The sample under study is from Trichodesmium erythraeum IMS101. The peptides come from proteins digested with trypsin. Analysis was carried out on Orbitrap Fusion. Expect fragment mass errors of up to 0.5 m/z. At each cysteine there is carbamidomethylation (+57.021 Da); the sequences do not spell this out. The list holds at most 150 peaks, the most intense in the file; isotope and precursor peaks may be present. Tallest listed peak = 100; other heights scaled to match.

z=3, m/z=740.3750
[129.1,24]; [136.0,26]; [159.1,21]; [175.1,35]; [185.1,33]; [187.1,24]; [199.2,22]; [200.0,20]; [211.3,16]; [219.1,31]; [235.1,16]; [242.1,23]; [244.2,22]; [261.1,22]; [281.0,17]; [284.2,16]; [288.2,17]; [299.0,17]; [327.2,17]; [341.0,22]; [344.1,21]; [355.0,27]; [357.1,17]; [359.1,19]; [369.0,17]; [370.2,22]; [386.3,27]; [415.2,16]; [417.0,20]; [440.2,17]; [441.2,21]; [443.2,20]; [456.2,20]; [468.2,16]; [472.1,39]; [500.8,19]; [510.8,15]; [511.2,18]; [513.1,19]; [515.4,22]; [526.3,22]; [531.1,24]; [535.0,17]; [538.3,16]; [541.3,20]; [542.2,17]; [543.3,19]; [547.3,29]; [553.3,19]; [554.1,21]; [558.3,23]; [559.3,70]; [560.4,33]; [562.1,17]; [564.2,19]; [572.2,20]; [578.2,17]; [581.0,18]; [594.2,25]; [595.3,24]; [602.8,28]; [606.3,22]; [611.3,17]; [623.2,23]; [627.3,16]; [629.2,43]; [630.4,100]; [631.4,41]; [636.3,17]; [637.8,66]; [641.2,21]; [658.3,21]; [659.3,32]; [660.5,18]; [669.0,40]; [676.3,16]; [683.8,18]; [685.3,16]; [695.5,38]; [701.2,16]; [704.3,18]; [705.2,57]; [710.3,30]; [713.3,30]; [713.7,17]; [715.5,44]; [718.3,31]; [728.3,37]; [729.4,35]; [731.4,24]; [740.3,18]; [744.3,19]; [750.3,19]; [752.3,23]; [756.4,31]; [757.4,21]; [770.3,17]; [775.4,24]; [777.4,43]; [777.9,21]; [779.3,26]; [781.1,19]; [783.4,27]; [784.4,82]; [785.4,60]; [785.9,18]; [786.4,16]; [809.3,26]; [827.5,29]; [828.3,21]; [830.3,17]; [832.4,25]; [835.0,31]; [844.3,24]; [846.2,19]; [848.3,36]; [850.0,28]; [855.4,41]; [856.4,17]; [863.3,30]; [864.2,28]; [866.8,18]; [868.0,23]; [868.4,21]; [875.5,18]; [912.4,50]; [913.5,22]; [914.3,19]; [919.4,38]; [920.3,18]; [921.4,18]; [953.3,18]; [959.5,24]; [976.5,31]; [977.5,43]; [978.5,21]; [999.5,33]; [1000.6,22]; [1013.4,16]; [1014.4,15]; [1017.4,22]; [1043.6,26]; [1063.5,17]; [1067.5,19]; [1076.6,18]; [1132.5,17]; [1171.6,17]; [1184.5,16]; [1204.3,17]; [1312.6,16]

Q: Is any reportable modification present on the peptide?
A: Yes: oxidation on M17.

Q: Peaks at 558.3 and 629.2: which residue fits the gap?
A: A difference of 70.9 is observed; it matches alanine (A), residue mass 71.0.

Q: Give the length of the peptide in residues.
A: The peptide is 23 residues long.

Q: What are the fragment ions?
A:
175.1 → y1+
288.2 → y2+
443.2 → b4+
472.1 → y4+
541.3 → y5-H2O+
558.3 → b5+
559.3 → y5+
560.4 → y5+ iso1
629.2 → b6+
630.4 → y6+
631.4 → y6+ iso1
710.3 → b7-H2O+
728.3 → b7+
777.4 → y7+
809.3 → b8-H2O+
827.5 → b8+
848.3 → y8+
919.4 → y9+
920.3 → y9+ iso1
976.5 → y10+
1063.5 → y11+

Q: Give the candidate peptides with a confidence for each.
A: DKQADAVVSAGNSGAAM[Oxidation]ASALLR
Probability: 99%

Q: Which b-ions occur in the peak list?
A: b4, b5, b6, b7 and b8.

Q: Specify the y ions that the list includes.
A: y1, y2, y4, y5, y6, y7, y8, y9, y10 and y11.